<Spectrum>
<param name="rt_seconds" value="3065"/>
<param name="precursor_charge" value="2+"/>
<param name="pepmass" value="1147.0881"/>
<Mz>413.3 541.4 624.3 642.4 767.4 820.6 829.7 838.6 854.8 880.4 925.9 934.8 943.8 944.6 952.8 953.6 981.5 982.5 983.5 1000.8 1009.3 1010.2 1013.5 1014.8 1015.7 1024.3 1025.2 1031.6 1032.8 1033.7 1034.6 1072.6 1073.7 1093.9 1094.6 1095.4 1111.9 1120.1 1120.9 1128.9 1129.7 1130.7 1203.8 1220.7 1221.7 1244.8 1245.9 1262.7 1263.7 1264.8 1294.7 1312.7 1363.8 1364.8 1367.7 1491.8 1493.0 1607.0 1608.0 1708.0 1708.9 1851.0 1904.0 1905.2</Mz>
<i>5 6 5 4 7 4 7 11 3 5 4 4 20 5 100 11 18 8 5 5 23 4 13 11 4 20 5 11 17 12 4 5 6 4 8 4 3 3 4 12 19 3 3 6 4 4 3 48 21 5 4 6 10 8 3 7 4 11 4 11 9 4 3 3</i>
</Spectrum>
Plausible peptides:
  EFLPVTDQTPALTLHEGNTPL (prob. 0.99)
Theoretical neutral mass: 2292.1638 Da
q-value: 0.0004
From protein: Threonine synthase (thrC, P04990)
Protein's organism: Bacillus subtilis
Precursor neutral mass: 2292.162 Da
Termini: one end was not made by the enzyme
Assigned peaks: 767.4 y_7; 880.4 y_8; 943.8 y_18-H2O 2+; 952.8 y_18 2+; 981.5 y_9; 982.5 y_9 iso1; 1009.3 y_19 2+; 1013.5 b_9-H2O; 1031.6 b_9; 1094.6 y_10; 1128.9 b_10; 1244.8 y_12-H2O; 1245.9 y_12-H2O iso1; 1262.7 y_12; 1263.7 y_12 iso1; 1294.7 b_12-H2O; 1312.7 b_12; 1363.8 y_13; 1364.8 y_13 iso1; 1491.8 y_14; 1493.0 y_14 iso1; 1607.0 y_15; 1608.0 y_15 iso1; 1708.0 y_16; 1708.9 y_16 iso1; 1904.0 y_18; 1905.2 y_18 iso1

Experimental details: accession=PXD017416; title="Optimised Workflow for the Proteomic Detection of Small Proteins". Sample origin: Bacillus subtilis subsp. subtilis str. 168. The sample: strain: 168 trp+; material: cells (intracellular proteins); extract: Lys-C digest; method: LTQ Orbitrap Elite, CID. For these spectra the fragmentation method was CID. MS2 resolution: low (0.5 m/z tolerance).